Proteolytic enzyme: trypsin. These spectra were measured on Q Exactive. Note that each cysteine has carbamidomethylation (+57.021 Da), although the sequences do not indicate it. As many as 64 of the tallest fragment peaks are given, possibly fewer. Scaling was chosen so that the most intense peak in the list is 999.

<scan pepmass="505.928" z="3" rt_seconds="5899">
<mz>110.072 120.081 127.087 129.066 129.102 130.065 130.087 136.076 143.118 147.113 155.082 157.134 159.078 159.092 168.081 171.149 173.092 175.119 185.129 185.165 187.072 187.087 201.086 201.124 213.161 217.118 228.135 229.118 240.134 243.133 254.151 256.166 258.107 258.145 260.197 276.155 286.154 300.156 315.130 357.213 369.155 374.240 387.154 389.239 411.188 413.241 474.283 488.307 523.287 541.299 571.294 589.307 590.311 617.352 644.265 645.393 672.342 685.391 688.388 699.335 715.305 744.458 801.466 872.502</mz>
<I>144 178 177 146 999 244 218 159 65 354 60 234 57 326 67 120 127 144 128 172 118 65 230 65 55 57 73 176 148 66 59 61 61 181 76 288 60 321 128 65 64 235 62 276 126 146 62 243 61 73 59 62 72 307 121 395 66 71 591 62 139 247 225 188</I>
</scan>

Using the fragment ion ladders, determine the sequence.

The precursor appears at m/z 505.928 with charge 3+; its neutral mass is 1514.762 Da.

Beginning at water plus a proton (19.018), read the y ions from the C-terminus:
y1 147.113: +128.095 = K
y2 276.155: +129.042 = E
y3 389.239: +113.084 = L/I
y4 488.307: +99.068 = V
y5 617.352: +129.045 = E
y6 688.388: +71.036 = A
y7 801.466: +113.078 = L/I
y8 872.502: +71.036 = A
The last y ion falls 643.27 short of MH+, which corresponds to an unread stretch

Take a proton (1.007) as the start and read the b series from the N-terminus:
b? 129.066: +128.059 = perhaps Q, or A + G (order unknown)
b? 258.107: +129.041 = E
b? 387.154: +129.047 = E
b? 644.265: +257.111 = perhaps A + W, or E + Q (order unknown)
b? 715.305: +71.040 = A

Putting the steps together: (128.059 Da)EE(257.111 Da)ALAEVLEK. This is not a full sequence. L is written for L/I.

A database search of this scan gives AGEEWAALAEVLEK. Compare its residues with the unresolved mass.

AG weighs 128.059, for the gap of 128.059.
WA weighs 257.116, for the gap of 257.111.
The whole peptide comes to 1514.762 Da, against 1514.762 measured.

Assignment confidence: confident
Peaks accounted for: 129.102 is y1-18, 688.388 is y6, 147.113 is y1, 159.092 is imm(W), 300.156 is AEV internal, 617.352 is y5, 276.155 is y2, 389.239 is y3, 488.307 is y4, 801.466 is y7, 130.087 is y1-17, 872.502 is y8, 258.145 is y2-18, 129.066 is b2, 413.241 is LAEV internal, 715.305 is b7, 644.265 is b6, 387.154 is b4, 258.107 is b3, 256.166 is AAL internal
Probable second peptide in the scan: QADLLMVVGTINLK, 3+, precursor 505.63. Ions: 260.197 is y2, 315.130 is b3, 374.240 is y3, 541.299 is b5, 645.393 is y6, 672.342 is b6, 744.458 is y7